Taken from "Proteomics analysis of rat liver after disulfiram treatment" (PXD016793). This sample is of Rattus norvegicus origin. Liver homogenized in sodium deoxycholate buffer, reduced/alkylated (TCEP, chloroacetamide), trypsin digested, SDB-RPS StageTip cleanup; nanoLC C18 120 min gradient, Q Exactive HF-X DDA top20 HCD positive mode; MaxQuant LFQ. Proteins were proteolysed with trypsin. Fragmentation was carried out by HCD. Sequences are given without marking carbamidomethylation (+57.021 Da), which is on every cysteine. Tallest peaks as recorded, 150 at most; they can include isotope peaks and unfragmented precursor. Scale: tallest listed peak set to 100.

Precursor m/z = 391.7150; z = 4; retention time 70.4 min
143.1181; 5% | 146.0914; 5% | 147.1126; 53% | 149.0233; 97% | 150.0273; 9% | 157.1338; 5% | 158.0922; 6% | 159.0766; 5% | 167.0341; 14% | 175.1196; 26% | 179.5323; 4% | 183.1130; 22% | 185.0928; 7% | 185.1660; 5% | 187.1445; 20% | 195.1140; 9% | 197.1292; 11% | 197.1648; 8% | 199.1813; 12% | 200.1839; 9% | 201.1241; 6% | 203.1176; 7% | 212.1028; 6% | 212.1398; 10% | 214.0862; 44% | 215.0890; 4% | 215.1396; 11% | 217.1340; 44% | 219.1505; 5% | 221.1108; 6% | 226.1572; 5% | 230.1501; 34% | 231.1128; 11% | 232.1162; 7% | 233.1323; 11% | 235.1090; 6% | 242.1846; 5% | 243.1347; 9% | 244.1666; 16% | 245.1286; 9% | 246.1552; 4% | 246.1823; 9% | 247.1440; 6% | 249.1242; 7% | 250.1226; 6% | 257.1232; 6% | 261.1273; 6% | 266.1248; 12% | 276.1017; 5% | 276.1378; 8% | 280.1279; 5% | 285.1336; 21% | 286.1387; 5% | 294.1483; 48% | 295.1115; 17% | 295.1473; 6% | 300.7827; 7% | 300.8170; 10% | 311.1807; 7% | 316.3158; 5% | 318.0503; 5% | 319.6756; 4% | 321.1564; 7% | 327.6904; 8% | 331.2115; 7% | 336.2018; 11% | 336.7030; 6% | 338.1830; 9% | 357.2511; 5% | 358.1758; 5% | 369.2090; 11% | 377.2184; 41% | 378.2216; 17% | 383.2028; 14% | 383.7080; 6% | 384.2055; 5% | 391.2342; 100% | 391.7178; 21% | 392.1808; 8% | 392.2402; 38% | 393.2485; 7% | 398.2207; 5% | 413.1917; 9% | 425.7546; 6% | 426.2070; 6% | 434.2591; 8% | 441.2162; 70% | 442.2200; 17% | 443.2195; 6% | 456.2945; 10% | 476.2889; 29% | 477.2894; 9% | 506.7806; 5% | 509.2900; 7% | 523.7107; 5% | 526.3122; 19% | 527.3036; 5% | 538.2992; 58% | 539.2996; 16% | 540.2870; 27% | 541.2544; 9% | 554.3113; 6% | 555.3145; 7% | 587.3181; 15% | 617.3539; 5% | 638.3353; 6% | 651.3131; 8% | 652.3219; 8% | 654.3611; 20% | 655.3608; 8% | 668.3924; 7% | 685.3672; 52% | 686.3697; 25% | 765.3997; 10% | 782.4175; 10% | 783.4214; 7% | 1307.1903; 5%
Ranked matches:
  KIFHQQLEVFM(+15.99)K, 99%
Modifications: oxidation on M11; Calculated monoisotopic mass: 1562.8279 Da; Error: +1.9 ppm; Backbone bonds with an ion: 8 of 11
Peak labels: 441.2162 y3; 147.1126 y1; 294.1483 y2; 377.2184 y3-CH4SO; 230.1501 y2-CH4SO; 476.2889 y4-CH4SO; 540.2870 y4; 654.3611 b5; 526.3122 b4; 378.2216 y3-CH4SO M+1; 442.2200 y3 M+1; 383.2028 b6-NH3(2+); 782.4175 b6; 765.3997 b6-NH3; 541.2544 internal FHQQ; 477.2894 y4-CH4SO M+1; 413.1917 internal FHQ; 327.6904 b5(2+); 651.3131 y5-H2O; 276.1378 y2-H2O; 655.3608 b5 M+1; 783.4214 b6 M+1; 509.2900 b4-NH3; 383.7080 b6-NH3(2+) M+1; 443.2195 y3 M+2; 221.1108 y3(2+); 398.2207 internal IFH; 242.1846 b2